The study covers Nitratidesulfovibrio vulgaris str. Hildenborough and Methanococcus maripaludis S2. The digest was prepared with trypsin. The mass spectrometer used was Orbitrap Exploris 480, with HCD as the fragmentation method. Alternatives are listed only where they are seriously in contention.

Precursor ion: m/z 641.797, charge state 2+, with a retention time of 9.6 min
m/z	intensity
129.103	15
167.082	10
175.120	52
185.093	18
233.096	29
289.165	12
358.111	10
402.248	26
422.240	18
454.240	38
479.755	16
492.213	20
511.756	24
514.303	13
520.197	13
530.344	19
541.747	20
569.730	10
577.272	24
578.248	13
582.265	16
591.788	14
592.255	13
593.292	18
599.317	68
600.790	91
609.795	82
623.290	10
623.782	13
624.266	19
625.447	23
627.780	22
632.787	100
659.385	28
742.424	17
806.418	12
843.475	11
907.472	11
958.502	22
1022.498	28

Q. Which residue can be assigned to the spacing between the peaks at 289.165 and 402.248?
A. The gap amounts to 113.083; the matching residue is leucine or isoleucine (L/I) at residue mass 113.084.

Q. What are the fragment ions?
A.
mz,ion
175.120,y1 +R
289.165,y2 +N
402.248,y3 +L
530.344,y4 +K
659.385,y5 +E
806.418,y6 +M[+15.9949]
907.472,y7 +T
454.240,y7 2+
1022.498,y8 +D
511.756,y8 2+
577.272,y9 2+ +M
742.424,y6-CH4SO
843.475,y7-CH4SO
422.240,y7-CH4SO 2+
958.502,y8-CH4SO
479.755,y8-CH4SO 2+
358.111,b3-H2O
233.096,a2
609.795,p-CH4SO 2+
632.787,p-H2O 2+

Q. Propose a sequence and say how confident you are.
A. EMDTM[+15.9949]EKLNR, high, 99%

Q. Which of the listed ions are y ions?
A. y1, y2, y3, y4, y5, y6, y7, y8 and y9.

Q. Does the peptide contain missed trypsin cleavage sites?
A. The enzyme failed to cut after K7, giving a count of 1.

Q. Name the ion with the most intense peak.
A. At m/z 632.787 the ion is p-H2O 2+, which denotes the whole peptide after loss of water.